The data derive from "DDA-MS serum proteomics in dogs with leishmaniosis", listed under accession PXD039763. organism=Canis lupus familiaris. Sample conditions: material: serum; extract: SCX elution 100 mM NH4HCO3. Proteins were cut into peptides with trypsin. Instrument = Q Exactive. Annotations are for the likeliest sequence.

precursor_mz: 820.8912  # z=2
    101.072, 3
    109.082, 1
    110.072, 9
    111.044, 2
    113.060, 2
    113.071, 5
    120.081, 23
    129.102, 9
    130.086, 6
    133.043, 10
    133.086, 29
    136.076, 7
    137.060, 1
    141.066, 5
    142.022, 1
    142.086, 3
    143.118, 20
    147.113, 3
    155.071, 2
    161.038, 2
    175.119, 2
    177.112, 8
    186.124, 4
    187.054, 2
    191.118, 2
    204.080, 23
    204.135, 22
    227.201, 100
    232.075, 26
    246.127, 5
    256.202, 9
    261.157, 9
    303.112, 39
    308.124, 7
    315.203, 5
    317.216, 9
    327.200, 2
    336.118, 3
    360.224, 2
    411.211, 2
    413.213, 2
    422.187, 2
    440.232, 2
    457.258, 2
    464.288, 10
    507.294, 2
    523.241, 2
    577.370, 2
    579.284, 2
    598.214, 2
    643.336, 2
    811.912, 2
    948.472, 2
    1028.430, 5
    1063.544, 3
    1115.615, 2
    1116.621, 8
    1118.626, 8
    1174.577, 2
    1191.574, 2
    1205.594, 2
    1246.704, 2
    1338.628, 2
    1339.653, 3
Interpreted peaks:
ion	m/z
y1 +K	147.113
y2 +G	204.135
y3 +L	317.216
y4 +F	464.288
y5 +L	577.370
y9	1063.544
b2 +C[Carbamidomethyl]A	232.075
b3 +A	303.112
y1-H2O	129.102
y1-NH3	130.086
y2-H2O	186.124
y10-NH3	1174.577
a1	133.043
a2	204.080
imm(Q)	101.072
imm(F)	120.081
Putative peptide: C[Carbamidomethyl]AAFQDNEQLFLGK, very strong
Chemical formula: C72H109N19O23S; Precursor error: +0.9 ppm; Intensity explained: 39%; Backbone bonds with an ion: 8 of 13; Measured neutral mass: 1639.768 Da; Termini: one end was not made by the enzyme; Residues whose order the peaks leave open: C1-A2, F4-Q5, D6-Q9